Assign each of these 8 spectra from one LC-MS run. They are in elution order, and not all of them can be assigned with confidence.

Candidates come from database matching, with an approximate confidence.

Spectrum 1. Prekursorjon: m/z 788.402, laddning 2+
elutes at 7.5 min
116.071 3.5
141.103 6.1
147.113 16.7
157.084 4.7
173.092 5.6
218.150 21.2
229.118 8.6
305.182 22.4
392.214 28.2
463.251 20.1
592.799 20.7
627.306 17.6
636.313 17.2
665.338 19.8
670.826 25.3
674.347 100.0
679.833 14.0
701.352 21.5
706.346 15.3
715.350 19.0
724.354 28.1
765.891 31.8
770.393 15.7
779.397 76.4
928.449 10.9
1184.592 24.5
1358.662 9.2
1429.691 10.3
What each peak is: y(1) +K = 147.113, y(2) +A = 218.150, y(3) +S = 305.182, y(4) +S = 392.214, y(5) +A = 463.251, y(12)++ = 674.347, b(2) +LD = 229.118, b(10) = 1184.592, b(10)++ = 592.799, b(11)++ +S = 636.313, b(12) +S = 1358.662, b(12)++ = 679.833, b(13) +A = 1429.691, b(13)++ = 715.350, y(12)-H2O++ = 665.338, b(11)-H2O++ = 627.306, b(12)-H2O++ = 670.826, b(13)-H2O++ = 706.346, prec-H2O++ = 779.397
Putative IDs: {"LDELRDEGK[+57.0215]ASSAK": 0.30, "LDELRDE[+57.0215]GKASSAK": 0.15, "LDE[+57.0215]LRDEGKASSAK": 0.15, "LDELRD[+57.0215]EGKASSAK": 0.10}
Localization is not certain.

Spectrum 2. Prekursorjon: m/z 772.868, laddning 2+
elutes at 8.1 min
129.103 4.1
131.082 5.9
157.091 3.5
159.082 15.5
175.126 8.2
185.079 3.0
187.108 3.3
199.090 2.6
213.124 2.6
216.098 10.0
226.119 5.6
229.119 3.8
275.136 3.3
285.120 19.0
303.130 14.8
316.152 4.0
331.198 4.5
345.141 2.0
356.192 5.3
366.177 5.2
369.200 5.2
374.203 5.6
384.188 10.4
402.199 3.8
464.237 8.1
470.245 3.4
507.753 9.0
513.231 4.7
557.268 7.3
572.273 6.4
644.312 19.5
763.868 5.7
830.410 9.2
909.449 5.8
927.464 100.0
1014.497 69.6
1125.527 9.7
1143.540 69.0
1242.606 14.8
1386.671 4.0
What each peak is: y(2) +H[+57.0215]R = 369.200, y(3) +T = 470.245, y(5) +SS = 644.312, y(7) +SV = 830.410, y(8) +P = 927.464, y(8)++ = 464.237, y(9) +S = 1014.497, y(9)++ = 507.753, y(10) +E = 1143.540, y(10)++ = 572.273, y(11) +V = 1242.606, y(13) +GS = 1386.671, b(3) +SAG = 216.098, b(4) +S = 303.130, b(5) +V = 402.199, y(8)-H2O = 909.449, y(10)-H2O = 1125.527, b(4)-H2O = 285.120, b(5)-H2O = 384.188, b(6)-H2O = 513.231, a(2) = 131.082, a(4) = 275.136, a(5) = 374.203, prec-H2O++ = 763.868, SV internal = 187.108, VE internal = 229.119, SVE internal = 316.152
Putative IDs: {"SAGSVESPSVSSTH[+57.0215]R": 0.75}

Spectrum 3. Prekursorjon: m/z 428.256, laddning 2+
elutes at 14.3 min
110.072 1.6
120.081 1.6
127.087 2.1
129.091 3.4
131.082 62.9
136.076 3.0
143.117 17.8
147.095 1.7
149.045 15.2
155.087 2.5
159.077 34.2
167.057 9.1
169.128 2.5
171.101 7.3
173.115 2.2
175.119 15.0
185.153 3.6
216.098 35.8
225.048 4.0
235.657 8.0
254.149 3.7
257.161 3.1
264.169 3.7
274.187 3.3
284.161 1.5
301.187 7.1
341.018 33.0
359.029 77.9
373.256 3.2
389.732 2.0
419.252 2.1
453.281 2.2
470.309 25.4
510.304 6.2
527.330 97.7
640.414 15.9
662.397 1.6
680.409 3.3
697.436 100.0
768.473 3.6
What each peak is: y(1) +R = 175.119, y(2) +V = 274.187, y(3) +V = 373.256, y(4) +P = 470.309, y(4)++ = 235.657, y(5) +G = 527.330, y(5)++ = 264.169, y(6) +L = 640.414, y(7) +G = 697.436, y(8) +A = 768.473, b(2) +SA = 159.077, b(3) +G = 216.098, y(2)-NH3 = 257.161, y(4)-NH3 = 453.281, y(5)-NH3 = 510.304, y(7)-NH3 = 680.409, a(2) = 131.082, prec-H2O++ = 419.252, GPV internal = 254.149
Putative IDs: {"SAGLGPVVR": 0.99}
Elemental formula: C37H66N12O11 | Cleavages seen: 8 of 8 | Order taken from the database: none

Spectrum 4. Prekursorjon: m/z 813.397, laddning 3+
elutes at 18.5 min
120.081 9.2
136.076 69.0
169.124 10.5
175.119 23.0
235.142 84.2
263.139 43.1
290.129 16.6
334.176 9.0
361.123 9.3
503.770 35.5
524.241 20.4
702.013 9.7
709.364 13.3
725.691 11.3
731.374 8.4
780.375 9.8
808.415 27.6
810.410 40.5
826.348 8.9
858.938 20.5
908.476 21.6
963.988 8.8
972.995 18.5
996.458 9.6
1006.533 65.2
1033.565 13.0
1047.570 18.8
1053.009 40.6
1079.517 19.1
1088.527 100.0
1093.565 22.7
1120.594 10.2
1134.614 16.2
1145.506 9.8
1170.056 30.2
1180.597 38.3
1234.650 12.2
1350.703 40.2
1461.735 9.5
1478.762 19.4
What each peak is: y(1) +R = 175.119, y(5) = 709.364, y(6) +T = 810.410, y(8) +PV = 1006.533, y(8)++ = 503.770, y(9) +S = 1093.565, y(10) +S = 1180.597, y(12) +GL = 1350.703, y(13) +Q = 1478.762, y(14)++ +H = 808.415, y(15)++ +T = 858.938, y(16)++ +V = 908.476, y(17)++ +E = 972.995, y(18)++ +C[+57.0215] = 1053.009, y(19)++ +A = 1088.527, y(20)++ +Y = 1170.056, y(20)+++ = 780.375, b(2) +VY = 263.139, b(3) +A = 334.176, b(10) = 1145.506, y(13)-NH3 = 1461.735, y(13)-NH3++ = 731.374, y(17)-H2O++ = 963.988, y(19)-H2O++ = 1079.517, a(2) = 235.142, imm(F) = 120.081, imm(Y) = 136.076
Putative IDs: {"VYAC[+57.0215]EVTHQGLSSPVTK[+58.0055]SFNR": 0.70}

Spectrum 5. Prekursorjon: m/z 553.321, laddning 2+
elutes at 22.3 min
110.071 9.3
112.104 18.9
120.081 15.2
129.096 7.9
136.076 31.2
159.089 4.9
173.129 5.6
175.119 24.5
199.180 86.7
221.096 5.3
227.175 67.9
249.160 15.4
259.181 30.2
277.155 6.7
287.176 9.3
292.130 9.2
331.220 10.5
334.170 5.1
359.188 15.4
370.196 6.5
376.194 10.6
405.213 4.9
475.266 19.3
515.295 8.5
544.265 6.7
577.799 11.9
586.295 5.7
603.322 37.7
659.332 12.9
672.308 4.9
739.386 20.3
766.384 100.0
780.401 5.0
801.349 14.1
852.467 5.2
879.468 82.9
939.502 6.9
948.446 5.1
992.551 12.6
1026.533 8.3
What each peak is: y(1) +R = 175.119, y(5) = 603.322, y(6) +Y = 766.384, y(7) +I = 879.468, y(8) +L = 992.551, b(2) +LL = 227.175, y(5)-NH3 = 586.295, a(2) = 199.180, IY-CO internal = 249.160, IY internal = 277.155, imm(Y) = 136.076
Putative IDs: {"LLIYNVNTR": 0.90}
Elemental formula: C50H84N14O14 | Cleavages seen: 5 of 8 | Order taken from the database: N5-T8

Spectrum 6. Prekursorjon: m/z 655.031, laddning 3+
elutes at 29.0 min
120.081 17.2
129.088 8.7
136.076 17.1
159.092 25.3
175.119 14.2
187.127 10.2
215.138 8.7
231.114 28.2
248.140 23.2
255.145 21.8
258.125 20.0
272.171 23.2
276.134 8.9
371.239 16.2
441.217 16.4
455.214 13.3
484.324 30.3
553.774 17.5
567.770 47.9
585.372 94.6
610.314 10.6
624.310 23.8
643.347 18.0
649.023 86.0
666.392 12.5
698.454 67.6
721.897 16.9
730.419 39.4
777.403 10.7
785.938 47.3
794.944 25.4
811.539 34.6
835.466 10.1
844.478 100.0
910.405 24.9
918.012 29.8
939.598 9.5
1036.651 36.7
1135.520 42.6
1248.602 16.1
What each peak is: y(1) +R = 175.119, y(2) +P = 272.171, y(3) +V = 371.239, y(4) +L = 484.324, y(5) +T = 585.372, y(6) +L = 698.454, y(7) +L = 811.539, y(8) +Q = 939.598, y(9) +P = 1036.651, y(11)++ +H[+57.0215]T = 666.392, y(12)++ +Q = 730.419, y(13)++ +E = 794.944, y(14)++ +V = 844.478, y(15)++ +F = 918.012, b(2) +QF = 276.134, y(2)-NH3 = 255.145, y(13)-H2O++ = 785.938, y(14)-H2O++ = 835.466, b(2)-H2O = 258.125, b(7)-NH3 = 910.405, b(7)-H2O++ = 455.214, b(9)-NH3 = 1135.520, b(9)-H2O++ = 567.770, b(10)-NH3 = 1248.602, b(10)-H2O++ = 624.310, a(2) = 248.140, prec-H2O+++ = 649.023, LT internal = 215.138, imm(F) = 120.081
Putative IDs: {"QFVEQH[+57.0215]TPQLLTLVPR": 0.75}

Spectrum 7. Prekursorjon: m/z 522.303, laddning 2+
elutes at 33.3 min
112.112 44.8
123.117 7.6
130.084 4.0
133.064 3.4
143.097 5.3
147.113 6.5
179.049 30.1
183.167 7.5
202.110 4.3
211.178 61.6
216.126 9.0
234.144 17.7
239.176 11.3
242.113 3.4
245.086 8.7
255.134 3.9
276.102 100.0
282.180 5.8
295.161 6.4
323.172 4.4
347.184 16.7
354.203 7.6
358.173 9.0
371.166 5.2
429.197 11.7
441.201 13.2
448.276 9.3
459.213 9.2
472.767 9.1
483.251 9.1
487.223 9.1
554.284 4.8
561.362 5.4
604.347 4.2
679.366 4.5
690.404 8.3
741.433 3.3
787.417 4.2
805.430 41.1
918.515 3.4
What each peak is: y(1) +K = 147.113, y(2) +S = 234.144, y(4) +TL = 448.276, y(5) +L = 561.362, y(6) +E = 690.404, y(7) +D = 805.430, y(8) +L = 918.515, b(2) +[+26.0157]-VL = 239.176, b(3) +D = 354.203, y(4)-NH3++ = 216.126, y(7)-H2O = 787.417, b(6)-H2O = 679.366, a(2) = 211.178, DELT internal = 459.213
Putative IDs: {"[+26.0157]-VLDELTLSK": 0.85}
Cleavages seen: 7 of 8 | Order taken from the database: T6-L7

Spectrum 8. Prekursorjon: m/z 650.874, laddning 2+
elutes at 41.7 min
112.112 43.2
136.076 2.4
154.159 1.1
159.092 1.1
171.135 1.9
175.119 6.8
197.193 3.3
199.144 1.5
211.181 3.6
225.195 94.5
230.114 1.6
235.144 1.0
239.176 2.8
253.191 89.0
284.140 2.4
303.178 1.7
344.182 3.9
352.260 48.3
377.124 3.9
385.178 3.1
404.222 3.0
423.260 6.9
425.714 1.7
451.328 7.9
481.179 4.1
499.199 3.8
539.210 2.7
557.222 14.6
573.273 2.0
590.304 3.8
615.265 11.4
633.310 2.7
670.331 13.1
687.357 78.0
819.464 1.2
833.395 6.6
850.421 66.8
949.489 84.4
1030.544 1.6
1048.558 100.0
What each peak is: y(1) +R = 175.119, y(2) +Q = 303.178, y(3) +T = 404.222, y(4) +W = 590.304, y(5) +P = 687.357, y(5)++ = 344.182, y(6) +Y = 850.421, y(6)++ = 425.714, y(7) +V = 949.489, y(8) +V = 1048.558, b(2) +[+26.0157]-LL = 253.191, b(3) +V = 352.260, b(4) +V = 451.328, y(4)-NH3 = 573.273, y(5)-NH3 = 670.331, y(6)-NH3 = 833.395, y(8)-H2O = 1030.544, a(1) = 112.112, a(2) = 225.195, VV internal = 199.144, TQ internal = 230.114, PW internal = 284.140, imm(Y) = 136.076, imm(W) = 159.092
Putative IDs: {"[+26.0157]-LLVVYPWTQR": 0.85}
Cleavages seen: 8 of 9 | Order taken from the database: L1-L2

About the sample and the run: Sample source (organism): Homo sapiens. Conditions of this sample: material: amniotic fluid. Cleavage enzyme: trypsin. Which instrument? Orbitrap Exploris 480.